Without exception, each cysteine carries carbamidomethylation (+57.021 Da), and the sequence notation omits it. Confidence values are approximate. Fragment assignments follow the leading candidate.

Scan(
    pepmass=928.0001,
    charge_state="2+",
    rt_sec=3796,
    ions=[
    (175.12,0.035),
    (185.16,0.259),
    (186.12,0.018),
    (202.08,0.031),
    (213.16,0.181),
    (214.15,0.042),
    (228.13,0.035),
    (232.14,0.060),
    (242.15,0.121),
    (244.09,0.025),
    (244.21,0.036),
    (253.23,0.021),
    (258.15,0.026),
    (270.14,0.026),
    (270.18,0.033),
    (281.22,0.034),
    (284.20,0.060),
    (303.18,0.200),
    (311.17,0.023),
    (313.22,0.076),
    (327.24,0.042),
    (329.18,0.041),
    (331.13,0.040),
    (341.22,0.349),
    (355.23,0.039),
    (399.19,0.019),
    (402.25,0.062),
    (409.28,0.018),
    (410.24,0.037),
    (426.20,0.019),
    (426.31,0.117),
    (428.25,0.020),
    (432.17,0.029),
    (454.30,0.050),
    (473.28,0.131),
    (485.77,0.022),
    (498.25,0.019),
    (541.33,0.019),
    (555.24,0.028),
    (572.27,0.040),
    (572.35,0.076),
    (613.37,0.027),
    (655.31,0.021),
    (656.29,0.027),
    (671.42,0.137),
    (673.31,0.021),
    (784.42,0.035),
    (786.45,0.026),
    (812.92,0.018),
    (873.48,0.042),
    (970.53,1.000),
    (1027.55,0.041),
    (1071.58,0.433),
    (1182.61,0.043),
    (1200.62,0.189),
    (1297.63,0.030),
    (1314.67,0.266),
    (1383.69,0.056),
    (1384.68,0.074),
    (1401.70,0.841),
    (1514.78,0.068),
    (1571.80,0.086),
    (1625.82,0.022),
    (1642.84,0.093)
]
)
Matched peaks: {"y1+": 175.12, "y2+": 232.14, "y3+": 303.18, "y4+": 402.25, "y5+": 473.28, "y6+": 572.35, "y7+": 671.42, "y8+": 786.45, "y9+": 873.48, "y10+": 970.53, "y10++": 485.77, "y11+": 1071.58, "y12+": 1200.62, "y13+": 1314.67, "y14+": 1401.70, "y15+": 1514.78, "y16+": 1571.80, "y17+": 1642.84, "b2+": 213.16, "b3+": 284.20, "b4+": 341.22, "b5+": 454.30, "b6+": 541.33, "b8+": 784.42, "y12-H2O+": 1182.61, "y13-NH3+": 1297.63, "y14-H2O+": 1383.69, "y14-NH3+": 1384.68, "y17-NH3+": 1625.82, "y17-H2O++": 812.92, "a2+": 185.16, "a4+": 313.22, "a5+": 426.31, "SN internal": 202.08, "VAG internal": 228.13, "IAG internal": 242.15, "NE internal": 244.09, "GIS internal": 258.15, "VVA internal": 270.18, "AGIS internal": 329.18, "SNE internal": 331.13, "IAGI internal": 355.23, "PSDV internal": 399.19, "SNET internal": 432.17, "PSDVV internal": 498.25}
Ranking:
* VIAGISNETPSDVVAVAGR (0.99)
Formula: C79H135N23O28; Monoisotopic mass: 1853.9847 Da; Precursor error: +0.5 ppm; Matched intensity: 91%; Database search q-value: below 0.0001; From protein: Small ribosomal subunit protein uS2 (EHI_081410, C4M5A0); Location: 69-87; Observed mass: 1853.986 Da

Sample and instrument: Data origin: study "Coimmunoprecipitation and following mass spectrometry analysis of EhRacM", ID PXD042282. Sample from Entamoeba histolytica HM-1:IMSS. Sample details: strain: HM-1:IMSS; material: trophozoites; genotype: HA-EhRacM overexpression; treatment: DSP crosslinking; medium: BIS medium; extract: anti-HA co-immunoprecipitation eluate. The digesting enzyme was trypsin. Instrument used: Orbitrap Fusion Lumos.